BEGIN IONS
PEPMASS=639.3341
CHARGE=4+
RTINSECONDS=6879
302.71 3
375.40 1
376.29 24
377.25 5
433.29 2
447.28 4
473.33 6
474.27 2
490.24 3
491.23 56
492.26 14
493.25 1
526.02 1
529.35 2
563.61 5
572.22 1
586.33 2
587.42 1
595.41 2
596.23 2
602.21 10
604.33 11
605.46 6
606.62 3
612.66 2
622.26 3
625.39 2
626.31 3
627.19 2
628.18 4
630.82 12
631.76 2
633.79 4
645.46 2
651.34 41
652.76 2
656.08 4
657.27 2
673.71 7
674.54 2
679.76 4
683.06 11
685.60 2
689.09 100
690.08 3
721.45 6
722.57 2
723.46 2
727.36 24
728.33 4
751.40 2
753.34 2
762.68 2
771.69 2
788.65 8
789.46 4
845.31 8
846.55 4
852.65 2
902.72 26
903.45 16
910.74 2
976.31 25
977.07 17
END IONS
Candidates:
#1 FVHSENQHLVSPEALDFLDK[+229.1629] (0.99)
Chemical formula: C113[13C]4H177N28[15N]O35; Mass error: +0.3 ppm; Order not fixed by the main ion series: F1-D16
Explained peaks: 491.23 is y2, 651.34 is b17+++, 902.72 is b16++, 976.31 is b17++, 376.29 is y1, 727.36 is b19+++, 492.26 is y2 13C, 630.82 is b11-H2O++, 604.33 is y3, 602.21 is b16+++, 788.65 is y12++ or b14++, 473.33 is y2-H2O, 605.46 is y3 13C, 377.25 is y1 13C, 751.40 is y4, 474.27 is y2-H2O 13C

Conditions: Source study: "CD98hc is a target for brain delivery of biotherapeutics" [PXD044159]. The sample was sourced from Homo sapiens. Digest: trypsin. Instrument: Orbitrap Fusion; fragmentation: CID. Expect fragment mass errors of up to 0.5 m/z.